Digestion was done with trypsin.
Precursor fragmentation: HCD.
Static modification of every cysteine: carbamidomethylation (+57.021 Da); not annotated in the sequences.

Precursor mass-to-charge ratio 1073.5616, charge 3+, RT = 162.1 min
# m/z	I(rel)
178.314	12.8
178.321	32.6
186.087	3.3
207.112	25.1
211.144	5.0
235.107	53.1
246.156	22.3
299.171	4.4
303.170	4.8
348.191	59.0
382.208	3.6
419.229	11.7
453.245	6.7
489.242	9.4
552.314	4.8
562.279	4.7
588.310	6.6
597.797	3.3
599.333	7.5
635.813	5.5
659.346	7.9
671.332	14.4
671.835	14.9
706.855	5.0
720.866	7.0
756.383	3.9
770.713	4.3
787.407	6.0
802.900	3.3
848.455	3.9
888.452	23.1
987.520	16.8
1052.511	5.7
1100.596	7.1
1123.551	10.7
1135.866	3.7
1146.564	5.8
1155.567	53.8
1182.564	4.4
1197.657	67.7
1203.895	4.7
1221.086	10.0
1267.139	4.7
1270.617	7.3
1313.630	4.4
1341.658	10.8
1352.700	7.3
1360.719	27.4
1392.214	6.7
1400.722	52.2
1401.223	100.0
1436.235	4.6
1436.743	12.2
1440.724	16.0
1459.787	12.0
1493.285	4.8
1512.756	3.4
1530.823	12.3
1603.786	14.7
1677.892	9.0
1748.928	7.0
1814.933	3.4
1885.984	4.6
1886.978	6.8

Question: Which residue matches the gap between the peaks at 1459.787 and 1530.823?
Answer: Measured gap 71.036 versus residue mass 71.037: a match to alanine (A).

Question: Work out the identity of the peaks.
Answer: y2 +AR at 246.156, y5 +GAD at 489.242, y6 +V at 588.310, y7 +A at 659.346, y8 +Q at 787.407, y9 +T at 888.452, y10 +V at 987.520, y11 +I at 1100.596, y12 +P at 1197.657, y12++ at 599.333, y13 +Y at 1360.719, y14 +V at 1459.787, y15 +A at 1530.823, y16 +F at 1677.892, y17 +A at 1748.928, y18 +H at 1885.984, y24++ at 1267.139, y27++ +PGL at 1400.722, y28++ +A at 1436.235, b2 +AY at 235.107, b3 +L at 348.191, b4 +A at 419.229, y27-NH3++ at 1392.214, a2 at 207.112, int. NA at 186.087, int. PI at 211.144, int. LNA at 299.171, int. PGLN at 382.208, int. PGLNA at 453.245, int. PGLNAV at 552.314, y27++ isotope at 1401.223, y28++ isotope at 1436.743, y18 isotope at 1886.978

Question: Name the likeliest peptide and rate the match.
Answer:
- AYLAPGLNAVFSEHAFAVYPIVTQAVGADAR (confidence 99%)

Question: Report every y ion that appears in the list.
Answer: y2, y5, y6, y7, y8, y9, y10, y11, y12, y13, y14, y15, y16, y17, y18, y24, y27 and y28.

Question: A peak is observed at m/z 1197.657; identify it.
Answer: m/z 1197.657, ion y12, the last 12 residues (PIVTQAVGADAR), charge 1+.